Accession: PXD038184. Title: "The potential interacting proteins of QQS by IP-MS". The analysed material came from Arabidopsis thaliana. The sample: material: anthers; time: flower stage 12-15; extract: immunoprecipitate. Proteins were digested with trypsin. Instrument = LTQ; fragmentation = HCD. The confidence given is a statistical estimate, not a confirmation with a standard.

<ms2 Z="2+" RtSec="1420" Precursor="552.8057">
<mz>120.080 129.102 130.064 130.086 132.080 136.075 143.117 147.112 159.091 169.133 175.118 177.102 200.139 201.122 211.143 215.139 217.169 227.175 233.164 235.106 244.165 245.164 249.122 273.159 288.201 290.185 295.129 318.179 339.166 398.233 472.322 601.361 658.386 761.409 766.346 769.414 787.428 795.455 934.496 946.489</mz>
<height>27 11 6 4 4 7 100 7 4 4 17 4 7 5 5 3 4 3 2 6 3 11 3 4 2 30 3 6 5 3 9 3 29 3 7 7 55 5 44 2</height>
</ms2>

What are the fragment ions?
175.118 y1 +R, 288.201 y2 +L, 472.322 y4 +AL, 601.361 y5 +E, 658.386 y6 +G, 787.428 y7 +E, 934.496 y8 +F, 318.179 b2 +[Carbamidomethyl]-IF, 769.414 y7-H2O, 143.117 a1, 290.185 a2, 227.175 internal LL, 120.080 imm. F

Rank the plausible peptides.
- [Carbamidomethyl]-IFEGEALLR | very likely